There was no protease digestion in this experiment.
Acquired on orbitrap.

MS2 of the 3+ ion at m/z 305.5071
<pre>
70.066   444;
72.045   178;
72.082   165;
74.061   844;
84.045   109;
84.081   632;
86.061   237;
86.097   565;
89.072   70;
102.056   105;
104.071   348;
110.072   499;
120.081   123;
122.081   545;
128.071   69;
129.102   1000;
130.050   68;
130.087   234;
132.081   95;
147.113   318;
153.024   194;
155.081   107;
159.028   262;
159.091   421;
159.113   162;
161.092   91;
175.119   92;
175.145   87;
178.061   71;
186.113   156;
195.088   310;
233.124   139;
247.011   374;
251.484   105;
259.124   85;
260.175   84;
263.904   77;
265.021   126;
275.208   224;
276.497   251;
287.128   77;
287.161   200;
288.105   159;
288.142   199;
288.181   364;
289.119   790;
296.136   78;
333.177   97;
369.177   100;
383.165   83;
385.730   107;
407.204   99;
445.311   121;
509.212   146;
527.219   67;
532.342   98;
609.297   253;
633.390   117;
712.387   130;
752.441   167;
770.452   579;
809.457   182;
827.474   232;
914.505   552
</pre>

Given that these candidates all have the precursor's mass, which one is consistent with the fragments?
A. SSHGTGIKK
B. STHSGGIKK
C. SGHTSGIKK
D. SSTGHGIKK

Answer: C

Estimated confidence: 0.99
Interpreted peaks: 129.102: y1-18, 74.061: y1^2+, 84.081: immonium K-17, 770.452: y7, 86.097: immonium L/I, 914.505: prec, 110.072: immonium H, 147.113: y1, 276.497: y8^3+, 130.087: y1-17, 827.474: y8, 275.208: y2, 809.457: y8-18, 752.441: y7-18, 509.212: b6-18, 445.311: y4, 633.390: y6, 385.730: y7^2+, 532.342: y5, 383.165: b4, 296.136: GHT internal, 527.219: b6